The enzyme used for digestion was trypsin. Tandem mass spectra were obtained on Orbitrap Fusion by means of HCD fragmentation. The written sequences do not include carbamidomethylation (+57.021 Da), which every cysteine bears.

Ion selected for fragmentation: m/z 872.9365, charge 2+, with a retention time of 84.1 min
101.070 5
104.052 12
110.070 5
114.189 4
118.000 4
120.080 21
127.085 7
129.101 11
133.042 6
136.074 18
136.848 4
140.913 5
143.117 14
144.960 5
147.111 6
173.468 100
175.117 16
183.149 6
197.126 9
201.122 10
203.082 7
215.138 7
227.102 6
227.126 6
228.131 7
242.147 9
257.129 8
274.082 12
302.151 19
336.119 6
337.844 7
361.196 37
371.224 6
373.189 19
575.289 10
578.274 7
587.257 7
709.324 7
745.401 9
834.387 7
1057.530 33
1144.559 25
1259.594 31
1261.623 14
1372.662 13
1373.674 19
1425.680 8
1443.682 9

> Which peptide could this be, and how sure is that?
GIMALDSPNTGIVDWR
ID confidence: confident

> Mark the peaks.
immonium M: 104.052
a2: 143.117
y1: 175.117
b3: 302.151
y2: 361.196
internal TGIV: 371.224
b4: 373.189
y4: 575.289
y6: 745.401
y9: 1057.530
y10: 1144.559
y11: 1259.594
y12: 1372.662
y12 isotope: 1373.674
y13-H2O: 1425.680

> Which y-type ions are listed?
y1, y2, y4, y6, y9, y10, y11 and y12.

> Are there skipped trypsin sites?
Missed sites: 0.